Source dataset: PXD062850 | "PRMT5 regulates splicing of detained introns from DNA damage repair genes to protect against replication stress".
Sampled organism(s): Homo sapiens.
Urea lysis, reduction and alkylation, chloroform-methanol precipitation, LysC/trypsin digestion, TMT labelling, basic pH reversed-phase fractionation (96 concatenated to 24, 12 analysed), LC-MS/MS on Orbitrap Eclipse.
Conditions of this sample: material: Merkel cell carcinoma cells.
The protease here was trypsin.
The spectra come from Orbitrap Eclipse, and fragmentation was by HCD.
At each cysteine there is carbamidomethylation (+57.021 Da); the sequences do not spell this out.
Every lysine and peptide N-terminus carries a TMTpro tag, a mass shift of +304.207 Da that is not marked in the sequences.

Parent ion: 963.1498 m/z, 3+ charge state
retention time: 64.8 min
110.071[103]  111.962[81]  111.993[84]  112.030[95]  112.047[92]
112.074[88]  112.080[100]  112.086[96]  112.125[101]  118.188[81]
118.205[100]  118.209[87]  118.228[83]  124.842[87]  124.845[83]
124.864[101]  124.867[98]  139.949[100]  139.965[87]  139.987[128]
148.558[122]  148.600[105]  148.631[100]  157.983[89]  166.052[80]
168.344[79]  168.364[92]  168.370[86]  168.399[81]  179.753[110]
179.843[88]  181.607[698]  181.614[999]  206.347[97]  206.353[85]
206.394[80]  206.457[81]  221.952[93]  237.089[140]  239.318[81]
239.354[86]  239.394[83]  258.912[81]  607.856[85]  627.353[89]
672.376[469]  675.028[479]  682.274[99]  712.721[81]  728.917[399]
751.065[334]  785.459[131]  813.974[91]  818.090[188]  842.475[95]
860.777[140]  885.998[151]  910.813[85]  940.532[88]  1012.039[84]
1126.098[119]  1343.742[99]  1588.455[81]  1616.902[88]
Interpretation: ATRPEELLELLGGSHDLDSNQAAM[+15.9949]
Chance of being right: 0.90
Runners-up: -
Monoisotopic mass: 2886.4354 Da
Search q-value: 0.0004
Protein: FAST kinase domain-containing protein 4 (TBRG4, Q969Z0)
Residues: 79-102
Order not shown by the fragments: A1-L8, H15-D16, L17-D18, S19-A22
Labelled peaks:
ion	m/z
b9^2+	672.38
b10^2+	728.92
b14^2+	886.00
y2	237.09
b11^2+	785.46
b18^2+	1126.10
Imm-H	110.07
b9	1343.74
Imm-R-17	112.09
b13^2+	842.48
b12^2+	813.97
b8^2+	607.86
b16^2+	1012.04
y1	166.05